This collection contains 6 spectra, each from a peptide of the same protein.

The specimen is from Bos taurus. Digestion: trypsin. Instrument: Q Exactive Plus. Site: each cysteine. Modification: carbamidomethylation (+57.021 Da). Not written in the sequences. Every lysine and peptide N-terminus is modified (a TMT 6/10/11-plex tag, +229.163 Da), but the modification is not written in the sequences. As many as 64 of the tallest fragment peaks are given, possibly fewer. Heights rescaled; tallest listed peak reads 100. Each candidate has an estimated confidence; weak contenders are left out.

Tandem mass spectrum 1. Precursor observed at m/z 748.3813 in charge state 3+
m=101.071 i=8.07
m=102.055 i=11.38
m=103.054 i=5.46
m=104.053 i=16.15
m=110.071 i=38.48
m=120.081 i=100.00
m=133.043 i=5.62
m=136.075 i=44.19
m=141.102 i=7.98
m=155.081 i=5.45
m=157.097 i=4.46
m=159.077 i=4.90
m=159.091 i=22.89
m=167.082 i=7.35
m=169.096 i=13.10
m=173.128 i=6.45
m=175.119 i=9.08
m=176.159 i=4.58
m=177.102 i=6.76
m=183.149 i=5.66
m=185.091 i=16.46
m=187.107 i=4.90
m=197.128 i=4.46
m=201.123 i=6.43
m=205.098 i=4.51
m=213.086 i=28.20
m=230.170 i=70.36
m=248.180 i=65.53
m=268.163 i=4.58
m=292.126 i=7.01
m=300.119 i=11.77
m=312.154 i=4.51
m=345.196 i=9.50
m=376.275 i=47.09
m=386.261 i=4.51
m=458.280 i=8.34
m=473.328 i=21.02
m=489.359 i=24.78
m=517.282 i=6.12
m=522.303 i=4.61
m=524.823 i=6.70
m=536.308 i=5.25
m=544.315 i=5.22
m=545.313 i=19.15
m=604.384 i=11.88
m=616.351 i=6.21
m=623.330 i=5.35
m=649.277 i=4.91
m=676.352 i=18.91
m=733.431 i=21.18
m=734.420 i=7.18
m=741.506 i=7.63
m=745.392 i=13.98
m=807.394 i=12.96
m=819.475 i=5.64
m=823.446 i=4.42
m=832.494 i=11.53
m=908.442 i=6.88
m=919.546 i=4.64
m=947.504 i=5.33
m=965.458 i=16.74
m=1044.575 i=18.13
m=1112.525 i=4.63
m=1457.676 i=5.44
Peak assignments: y1 at 376.28 | y2 at 489.36 | y3 at 604.38 | y4 at 733.43 | y5 at 832.49 | y7 at 1044.58 | b1 at 345.20 | b2 at 458.28 | b3 at 545.31 | b4 at 676.35 | b5 at 807.39 | b6 at 908.44 | b7 at 965.46 | b8 at 1112.53 | int GFS at 292.13 | int SPD at 300.12 | int PDV at 312.15 | imm(E) at 102.06 | imm(M) at 104.05 | imm(F) at 120.08 | tag ion at 230.17
Likeliest peptide: DISMMTGFSPDVEDLK
Assignment confidence: 0.99
Lower-ranked matches: nothing close

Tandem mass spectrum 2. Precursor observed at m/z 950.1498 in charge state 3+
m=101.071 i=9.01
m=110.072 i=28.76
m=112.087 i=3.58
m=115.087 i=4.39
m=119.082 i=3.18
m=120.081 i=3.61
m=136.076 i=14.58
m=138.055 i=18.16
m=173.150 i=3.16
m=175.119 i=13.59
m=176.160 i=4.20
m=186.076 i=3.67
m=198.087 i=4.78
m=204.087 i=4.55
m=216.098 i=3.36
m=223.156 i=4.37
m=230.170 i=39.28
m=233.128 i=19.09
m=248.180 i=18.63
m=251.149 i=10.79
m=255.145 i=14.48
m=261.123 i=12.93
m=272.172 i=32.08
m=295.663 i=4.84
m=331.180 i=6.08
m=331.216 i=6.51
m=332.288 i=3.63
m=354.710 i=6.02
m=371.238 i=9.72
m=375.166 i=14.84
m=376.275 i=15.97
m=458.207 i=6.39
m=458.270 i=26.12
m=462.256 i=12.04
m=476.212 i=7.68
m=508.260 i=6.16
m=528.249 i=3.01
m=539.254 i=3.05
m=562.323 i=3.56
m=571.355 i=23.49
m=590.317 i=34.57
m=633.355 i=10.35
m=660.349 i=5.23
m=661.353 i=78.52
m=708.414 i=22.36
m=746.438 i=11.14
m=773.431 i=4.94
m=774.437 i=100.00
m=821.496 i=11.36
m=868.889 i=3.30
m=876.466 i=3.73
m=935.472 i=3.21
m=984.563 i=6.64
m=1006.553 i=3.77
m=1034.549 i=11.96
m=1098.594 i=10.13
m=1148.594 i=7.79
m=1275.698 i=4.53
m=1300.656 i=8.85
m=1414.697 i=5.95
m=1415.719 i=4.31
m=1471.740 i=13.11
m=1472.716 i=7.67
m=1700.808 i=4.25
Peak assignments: y1 at 175.12 | y2 at 272.17 | y3 at 371.24 | y4 at 458.27 | y5 at 571.36 | y6 at 708.41 | y6^2 at 354.71 | y7 at 821.50 | y8 at 984.56 | y9 at 1098.59 | y11 at 1300.66 | y12 at 1414.70 | y13 at 1471.74 | y15 at 1700.81 | b1 at 331.22 | b2 at 462.26 | b3 at 590.32 | b4 at 661.35 | b5 at 774.44 | b7 at 1034.55 | b8 at 1148.59 | y2-NH3 at 255.15 | a3 at 562.32 | a4 at 633.36 | a5 at 746.44 | a7 at 1006.55 | int NT-H2O at 198.09 | int NT at 216.10 | int LH-CO at 223.16 | int PY-CO at 233.13 | int LH at 251.15 | int PY at 261.12 | int PYN at 375.17 | int PYNT at 476.21 | imm(Q) at 101.07 | imm(H) at 110.07 | imm(R-NH3) at 112.09 | imm(Y) at 136.08 | tag ion at 230.17
Likeliest peptide: TMQALPYNTQGNSN[Deamidated]NYLHLSVPR
Assignment confidence: 0.90
Lower-ranked matches: TMQALPYNTQGNSNN[Deamidated]YLHLSVPR (confidence 0.05)

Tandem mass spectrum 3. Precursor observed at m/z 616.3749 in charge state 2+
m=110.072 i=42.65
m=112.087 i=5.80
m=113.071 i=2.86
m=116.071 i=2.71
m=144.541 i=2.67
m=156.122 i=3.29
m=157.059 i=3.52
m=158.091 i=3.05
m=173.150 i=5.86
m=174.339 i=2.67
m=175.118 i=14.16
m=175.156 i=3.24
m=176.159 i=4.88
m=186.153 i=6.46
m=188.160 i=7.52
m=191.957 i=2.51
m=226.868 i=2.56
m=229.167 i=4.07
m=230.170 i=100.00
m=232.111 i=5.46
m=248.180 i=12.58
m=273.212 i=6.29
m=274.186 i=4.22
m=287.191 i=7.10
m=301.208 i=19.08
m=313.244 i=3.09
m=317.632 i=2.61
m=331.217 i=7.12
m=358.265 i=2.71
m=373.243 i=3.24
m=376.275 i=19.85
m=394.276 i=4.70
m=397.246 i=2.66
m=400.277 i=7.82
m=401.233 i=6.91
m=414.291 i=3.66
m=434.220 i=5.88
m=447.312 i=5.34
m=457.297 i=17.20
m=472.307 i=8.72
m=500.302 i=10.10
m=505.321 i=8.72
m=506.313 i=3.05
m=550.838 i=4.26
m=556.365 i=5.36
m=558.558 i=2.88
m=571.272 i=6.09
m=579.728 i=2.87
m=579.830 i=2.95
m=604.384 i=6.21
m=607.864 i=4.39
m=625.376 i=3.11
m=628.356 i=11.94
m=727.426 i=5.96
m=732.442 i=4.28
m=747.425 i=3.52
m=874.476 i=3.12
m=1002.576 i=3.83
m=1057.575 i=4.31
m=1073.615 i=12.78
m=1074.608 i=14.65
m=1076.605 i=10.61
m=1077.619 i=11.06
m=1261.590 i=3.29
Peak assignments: y1 at 376.28 | y2 at 505.32 | y3 at 604.38 | y4 at 732.44 | b1 at 287.19 | b2 at 401.23 | b3 at 500.30 | b4 at 628.36 | b5 at 727.43 | y1-H2O at 358.27 | a2 at 373.24 | a3 at 472.31 | precursor-NH3^2 at 607.86 | tag ion at 230.17
Likeliest peptide: GNVQVEK
Assignment confidence: 0.99
Lower-ranked matches: nothing close

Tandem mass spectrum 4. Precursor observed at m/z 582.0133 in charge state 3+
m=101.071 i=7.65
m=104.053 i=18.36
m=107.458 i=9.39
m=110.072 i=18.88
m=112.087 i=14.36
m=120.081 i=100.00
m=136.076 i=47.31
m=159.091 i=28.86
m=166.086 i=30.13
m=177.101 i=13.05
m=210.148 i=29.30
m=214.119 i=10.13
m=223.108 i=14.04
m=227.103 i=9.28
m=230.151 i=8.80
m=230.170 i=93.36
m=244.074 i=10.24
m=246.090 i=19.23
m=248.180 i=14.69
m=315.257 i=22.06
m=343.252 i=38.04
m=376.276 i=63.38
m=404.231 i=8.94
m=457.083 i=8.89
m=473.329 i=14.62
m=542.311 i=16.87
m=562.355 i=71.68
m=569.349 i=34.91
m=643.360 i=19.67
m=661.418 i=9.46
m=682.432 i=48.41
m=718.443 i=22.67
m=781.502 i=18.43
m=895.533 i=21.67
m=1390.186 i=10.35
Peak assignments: y1 at 376.28 | y2 at 562.36 | y3 at 661.42 | y4 at 718.44 | b1 at 343.25 | b3 at 569.35 | b4 at 682.43 | b5 at 781.50 | b6 at 895.53 | a1 at 315.26 | int VN at 214.12 | int PE at 227.10 | int NM at 246.09 | imm(M) at 104.05 | imm(W) at 159.09 | tag ion at 230.17
Likeliest peptide: IPELVNMGVWK
Assignment confidence: 0.99
Lower-ranked matches: nothing close

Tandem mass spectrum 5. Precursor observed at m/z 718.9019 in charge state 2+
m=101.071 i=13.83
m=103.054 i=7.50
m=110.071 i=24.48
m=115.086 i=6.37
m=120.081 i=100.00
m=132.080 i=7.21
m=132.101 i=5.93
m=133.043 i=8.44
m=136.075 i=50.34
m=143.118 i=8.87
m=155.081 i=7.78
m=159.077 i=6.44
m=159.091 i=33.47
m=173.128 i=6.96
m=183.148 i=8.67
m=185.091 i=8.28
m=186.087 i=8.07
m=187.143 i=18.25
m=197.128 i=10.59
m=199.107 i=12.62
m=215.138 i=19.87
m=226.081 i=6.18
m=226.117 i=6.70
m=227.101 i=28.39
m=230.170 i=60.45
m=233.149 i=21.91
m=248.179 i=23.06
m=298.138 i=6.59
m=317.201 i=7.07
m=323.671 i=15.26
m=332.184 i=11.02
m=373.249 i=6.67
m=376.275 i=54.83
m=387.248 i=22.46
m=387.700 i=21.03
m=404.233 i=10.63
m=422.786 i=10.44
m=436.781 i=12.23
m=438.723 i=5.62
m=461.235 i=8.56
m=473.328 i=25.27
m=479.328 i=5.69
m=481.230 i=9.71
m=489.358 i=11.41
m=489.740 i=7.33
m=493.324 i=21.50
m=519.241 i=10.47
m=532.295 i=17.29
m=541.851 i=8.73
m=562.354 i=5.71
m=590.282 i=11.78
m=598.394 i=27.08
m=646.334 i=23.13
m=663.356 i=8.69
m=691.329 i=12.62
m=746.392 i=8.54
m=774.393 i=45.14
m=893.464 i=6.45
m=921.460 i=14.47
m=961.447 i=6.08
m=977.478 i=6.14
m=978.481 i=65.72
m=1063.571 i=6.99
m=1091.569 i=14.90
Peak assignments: y1 at 132.10 | y2 at 233.15 | b1 at 317.20 | b2 at 404.23 | b3 at 532.30 | b4 at 646.33 | b5 at 774.39 | b6 at 921.46 | b7 at 978.48 | b8 at 1091.57 | y2-H2O at 215.14 | b7-NH3 at 961.45 | a5 at 746.39 | a6 at 893.46 | a8 at 1063.57 | imm(Q) at 101.07 | imm(F) at 120.08 | tag ion at 230.17
Likeliest peptide: SSQNQFGILTL
Assignment confidence: 0.99
Lower-ranked matches: nothing close

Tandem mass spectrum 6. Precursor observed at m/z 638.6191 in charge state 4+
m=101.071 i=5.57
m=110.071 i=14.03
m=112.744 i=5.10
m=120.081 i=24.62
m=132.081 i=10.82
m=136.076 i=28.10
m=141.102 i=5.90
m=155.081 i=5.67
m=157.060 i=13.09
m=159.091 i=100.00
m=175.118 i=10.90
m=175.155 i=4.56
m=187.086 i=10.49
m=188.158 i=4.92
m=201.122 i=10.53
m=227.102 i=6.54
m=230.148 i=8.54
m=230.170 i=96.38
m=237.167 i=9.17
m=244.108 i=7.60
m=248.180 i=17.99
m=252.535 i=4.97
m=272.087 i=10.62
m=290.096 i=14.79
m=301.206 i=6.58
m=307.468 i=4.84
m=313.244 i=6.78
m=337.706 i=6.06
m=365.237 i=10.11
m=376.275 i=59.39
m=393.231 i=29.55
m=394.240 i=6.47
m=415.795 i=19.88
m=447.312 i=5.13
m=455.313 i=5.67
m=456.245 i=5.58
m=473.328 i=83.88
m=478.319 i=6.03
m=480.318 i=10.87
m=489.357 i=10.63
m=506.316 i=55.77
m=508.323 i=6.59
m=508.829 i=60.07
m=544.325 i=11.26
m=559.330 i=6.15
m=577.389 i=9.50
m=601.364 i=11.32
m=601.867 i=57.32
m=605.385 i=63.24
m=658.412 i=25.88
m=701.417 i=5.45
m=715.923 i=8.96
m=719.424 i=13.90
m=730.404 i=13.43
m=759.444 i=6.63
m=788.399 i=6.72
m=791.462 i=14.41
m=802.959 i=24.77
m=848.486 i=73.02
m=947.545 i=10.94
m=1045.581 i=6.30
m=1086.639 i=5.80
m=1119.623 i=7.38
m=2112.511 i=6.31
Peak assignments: y1 at 376.28 | y2 at 473.33 | y2^2 at 237.17 | y3^2 at 415.80 | y4^2 at 480.32 | y5^2 at 508.83 | y6^2 at 601.87 | y7^2 at 658.41 | y8^2 at 715.92 | y9^2 at 759.44 | y10^2 at 802.96 | b1 at 393.23 | b2 at 506.32 | b3 at 605.39 | b4 at 791.46 | b5 at 848.49 | b6 at 947.55 | y2-H2O at 455.31 | a1 at 365.24 | a2 at 478.32 | a3 at 577.39 | int WG at 244.11 | int SSD-H2O at 272.09 | int SSD at 290.10 | int GEK at 544.33 | int WGEK at 730.40 | imm(Y) at 136.08 | imm(W) at 159.09 | tag ion at 230.17
Likeliest peptide: YLVWGVSSDLWGEKPK
Assignment confidence: 0.99
Lower-ranked matches: nothing close

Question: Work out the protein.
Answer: Complement C3 (C3, Q2UVX4).